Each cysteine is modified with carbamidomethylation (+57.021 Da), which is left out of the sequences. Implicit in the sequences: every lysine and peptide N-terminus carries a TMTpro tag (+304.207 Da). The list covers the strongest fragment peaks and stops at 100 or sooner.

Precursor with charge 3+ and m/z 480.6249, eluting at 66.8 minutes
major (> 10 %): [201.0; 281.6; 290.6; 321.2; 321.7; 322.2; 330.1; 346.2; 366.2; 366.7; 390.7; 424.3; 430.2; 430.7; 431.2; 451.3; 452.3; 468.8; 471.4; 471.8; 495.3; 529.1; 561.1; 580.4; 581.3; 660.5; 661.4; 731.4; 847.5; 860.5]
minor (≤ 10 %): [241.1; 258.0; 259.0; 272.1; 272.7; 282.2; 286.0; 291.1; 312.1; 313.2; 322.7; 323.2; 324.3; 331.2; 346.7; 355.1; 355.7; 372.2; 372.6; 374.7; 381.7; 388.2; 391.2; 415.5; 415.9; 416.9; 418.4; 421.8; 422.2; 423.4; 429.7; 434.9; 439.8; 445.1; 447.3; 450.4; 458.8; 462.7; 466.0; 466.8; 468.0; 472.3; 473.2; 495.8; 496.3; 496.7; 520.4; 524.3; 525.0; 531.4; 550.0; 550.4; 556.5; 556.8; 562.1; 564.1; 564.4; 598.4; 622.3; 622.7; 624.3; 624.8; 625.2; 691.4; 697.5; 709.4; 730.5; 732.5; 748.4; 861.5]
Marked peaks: b4++ 366.2, y4++ 390.7, b1+ 418.4, b5-H2O++ 421.8, b5++ 430.7, y1+ 451.3, y1+ isotope 452.3, b6++ 495.3, b2+ 531.4, y2+ 580.4, y2+ isotope 581.3, b3+ 660.5, b3+ isotope 661.4, y3-H2O+ 691.4, y3+ 709.4, b4+ 731.4, b4+ isotope 732.5, b5+ 860.5, b5+ isotope 861.5
Peptide matches:
* LLEAEEK (prob. 0.99)
Calculated mass: 1438.8528 Da
Explained intensity: 41%
Bonds covered: 6 of 6
Species: Streptomyces formicae
Measured neutral mass: 1438.853 Da
Specificity: one end was not made by the enzyme

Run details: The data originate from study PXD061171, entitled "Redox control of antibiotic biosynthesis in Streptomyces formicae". Derived from Streptomyces formicae. Sample details: material: whole-cell biomass; medium: SFM agar; time: 5 days growth. Proteins were cut into peptides with trypsin. Acquisition: CID on Orbitrap Eclipse. The fragment scans are low resolution (about ±0.5 m/z).